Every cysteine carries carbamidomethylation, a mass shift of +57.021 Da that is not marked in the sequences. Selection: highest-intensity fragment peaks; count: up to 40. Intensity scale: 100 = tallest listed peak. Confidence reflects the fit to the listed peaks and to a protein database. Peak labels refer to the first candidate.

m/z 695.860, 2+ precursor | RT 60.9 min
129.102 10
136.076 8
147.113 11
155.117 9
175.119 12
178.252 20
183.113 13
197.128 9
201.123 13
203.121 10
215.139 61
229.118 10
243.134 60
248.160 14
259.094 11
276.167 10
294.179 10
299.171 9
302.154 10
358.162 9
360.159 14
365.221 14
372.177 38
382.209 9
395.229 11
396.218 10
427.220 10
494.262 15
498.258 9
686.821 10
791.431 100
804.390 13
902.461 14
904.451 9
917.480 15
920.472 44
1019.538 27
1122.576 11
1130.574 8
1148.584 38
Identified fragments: 147.113 y1 +K | 294.179 y2 +F | 365.221 y3 +A | 494.262 y4 +E | 791.431 y7 +PTV | 396.218 y7²⁺ | 920.472 y8 +E | 1019.538 y9 +V | 1148.584 y10 +E | 243.134 b2 +LE | 372.177 b3 +E | 129.102 y1-H2O | 902.461 y8-H2O | 1130.574 y10-H2O | 215.139 a2 | 183.113 int. TV-H2O | 201.123 int. TV | 229.118 int. EV | 259.094 int. EE | 358.162 int. EEV | 427.220 int. VEPT | 498.258 int. PTVEA
Proposed peptide: LEEVEPTVEAFK, 99%
Elemental formula: C63H99N13O22
Explained intensity: 72%
Bonds covered: 8 of 11
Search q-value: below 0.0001
Precursor neutral mass: 1389.705 Da
Residues whose order the peaks leave open: L1-E2, P6-V8

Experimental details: organism=Moorella thermoacetica ATCC 39073. Sample details: strain: ATCC 39073. Cleaved with trypsin. The mass spectrometer used was Orbitrap Fusion Lumos, with HCD as the fragmentation method.